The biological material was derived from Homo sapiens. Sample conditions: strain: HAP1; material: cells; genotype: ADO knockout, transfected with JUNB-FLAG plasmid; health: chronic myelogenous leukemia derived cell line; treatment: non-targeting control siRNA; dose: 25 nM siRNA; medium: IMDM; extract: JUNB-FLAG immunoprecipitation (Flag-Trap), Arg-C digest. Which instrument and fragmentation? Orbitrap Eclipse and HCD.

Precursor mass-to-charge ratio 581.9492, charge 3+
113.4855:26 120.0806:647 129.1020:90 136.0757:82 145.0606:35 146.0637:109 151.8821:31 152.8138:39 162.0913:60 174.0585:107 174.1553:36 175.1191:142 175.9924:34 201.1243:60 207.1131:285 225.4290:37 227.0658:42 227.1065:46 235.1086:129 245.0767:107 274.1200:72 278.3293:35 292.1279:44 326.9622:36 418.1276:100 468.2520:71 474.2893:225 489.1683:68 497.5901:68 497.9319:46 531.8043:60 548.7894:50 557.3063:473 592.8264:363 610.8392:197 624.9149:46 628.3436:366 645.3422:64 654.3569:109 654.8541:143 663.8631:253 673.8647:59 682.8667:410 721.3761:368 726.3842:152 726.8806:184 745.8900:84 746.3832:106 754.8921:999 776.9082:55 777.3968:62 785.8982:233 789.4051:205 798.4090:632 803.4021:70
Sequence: (ac)-MEDAAAPGRTEGVLER
Posterior probability: 90%
Modified residues: acetylation on the N-terminus
Formula: C71H118N22O27S
Precursor mass error: +0.0 ppm
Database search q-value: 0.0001
Protein's organism: Homo sapiens
Neutral mass: 1742.826 Da
Residues whose order the peaks leave open: P7-E15
Fragment matches:
113.4855 26 ?
120.0806 647 ?
129.1020 90 ?
136.0757 82 ?
145.0606 35 ?
146.0637 109 a_1
151.8821 31 ?
152.8138 39 ?
162.0913 60 ?
174.0585 107 b_1
174.1553 36 ?
175.1191 142 y_1
175.9924 34 ?
201.1243 60 ?
207.1131 285 ?
225.4290 37 ?
227.0658 42 ?
227.1065 46 ?
235.1086 129 ?
245.0767 107 ?
274.1200 72 ?
278.3293 35 ?
292.1279 44 ?
326.9622 36 ?
418.1276 100 b_3
468.2520 71 ?
474.2893 225 ?
489.1683 68 b_4
497.5901 68 ?
497.9319 46 ?
531.8043 60 ?
548.7894 50 y_10-NH3^2
557.3063 473 y_10^2
592.8264 363 y_11^2
610.8392 197 ?
624.9149 46 ?
628.3436 366 y_12^2
645.3422 64 ?
654.3569 109 ?
654.8541 143 y_13-H2O^2
663.8631 253 y_13^2
673.8647 59 ?
682.8667 410 ?
721.3761 368 y_14^2
726.3842 152 ?
726.8806 184 ?
745.8900 84 ?
746.3832 106 ?
754.8921 999 ?
776.9082 55 ?
777.3968 62 ?
785.8982 233 y_15^2
789.4051 205 ?
798.4090 632 ?
803.4021 70 ?